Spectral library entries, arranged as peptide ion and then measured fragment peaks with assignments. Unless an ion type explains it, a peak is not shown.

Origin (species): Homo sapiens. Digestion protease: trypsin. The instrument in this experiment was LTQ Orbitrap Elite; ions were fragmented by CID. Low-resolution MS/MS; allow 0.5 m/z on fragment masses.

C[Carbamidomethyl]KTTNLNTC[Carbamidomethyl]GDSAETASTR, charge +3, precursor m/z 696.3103
363.2 16 y3+
434.3 30 y4+
535.3 37 y5+
628.3 21 y12++
633.3 22 b11++
664.5 100 y6+
665.4 16 y6+ iso1
712.4 12 b13++
732.9 17 y14-H2O++
735.4 36 y7+
776.9 20 b14++
822.5 32 y8+
827.5 14 b15++
832.6 19 b7+
897.4 19 b17-H2O++
994.6 46 y10+
Confidence: 99%

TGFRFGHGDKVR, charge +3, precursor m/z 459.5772
356.2 22 y6++
385.1 42 y7++
402.4 81 y3+
430.9 25 b8++
517.5 33 y4+
536.7 56 y9++
574.3 100 y5+
610.1 28 y10++
638.7 74 y11++
666.3 38 b6+
Confidence: 99%